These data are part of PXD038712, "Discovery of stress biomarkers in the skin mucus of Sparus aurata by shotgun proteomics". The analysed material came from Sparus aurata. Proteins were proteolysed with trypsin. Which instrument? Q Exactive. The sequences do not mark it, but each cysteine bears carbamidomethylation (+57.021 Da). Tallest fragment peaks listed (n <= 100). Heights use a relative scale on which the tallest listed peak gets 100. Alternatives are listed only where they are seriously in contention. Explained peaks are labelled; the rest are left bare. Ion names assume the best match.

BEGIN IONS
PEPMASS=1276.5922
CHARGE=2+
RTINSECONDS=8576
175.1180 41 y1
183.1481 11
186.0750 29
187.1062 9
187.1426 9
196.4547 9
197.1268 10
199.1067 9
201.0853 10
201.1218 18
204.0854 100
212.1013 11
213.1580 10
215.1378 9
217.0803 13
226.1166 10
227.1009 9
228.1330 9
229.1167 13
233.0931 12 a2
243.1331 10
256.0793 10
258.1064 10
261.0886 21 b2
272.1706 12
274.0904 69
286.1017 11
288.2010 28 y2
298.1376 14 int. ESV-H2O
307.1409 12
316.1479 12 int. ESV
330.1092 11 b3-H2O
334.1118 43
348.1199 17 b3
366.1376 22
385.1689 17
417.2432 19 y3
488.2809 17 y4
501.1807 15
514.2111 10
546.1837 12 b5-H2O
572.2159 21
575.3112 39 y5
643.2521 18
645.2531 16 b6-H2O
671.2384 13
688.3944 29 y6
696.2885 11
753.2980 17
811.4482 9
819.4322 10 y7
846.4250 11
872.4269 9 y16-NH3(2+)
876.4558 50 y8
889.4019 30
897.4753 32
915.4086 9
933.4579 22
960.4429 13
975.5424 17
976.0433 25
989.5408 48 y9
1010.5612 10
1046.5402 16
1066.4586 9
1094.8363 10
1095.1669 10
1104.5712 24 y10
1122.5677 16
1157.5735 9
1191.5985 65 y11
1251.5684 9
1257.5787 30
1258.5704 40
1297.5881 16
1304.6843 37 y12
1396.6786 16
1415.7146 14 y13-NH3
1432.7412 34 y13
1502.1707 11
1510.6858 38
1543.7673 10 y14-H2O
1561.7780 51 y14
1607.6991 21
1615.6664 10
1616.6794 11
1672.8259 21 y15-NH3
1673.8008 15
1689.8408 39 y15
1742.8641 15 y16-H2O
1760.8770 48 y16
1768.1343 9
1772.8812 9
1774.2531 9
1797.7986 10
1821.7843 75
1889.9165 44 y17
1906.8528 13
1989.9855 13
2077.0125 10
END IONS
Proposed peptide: MESESVEAQEQLSDLGMLSAELR, probability 99%
Mods: none; Calculated monoisotopic mass: 2551.1782 Da; Precursor error: -3.3 ppm; Matched intensity: 40%; Bonds covered: 19 of 22; Protein: Myosin-10-like (myh14, A0A671X9Y8); Organism: Sparus aurata; Stretches of unproven order: M1-E2, E4-V6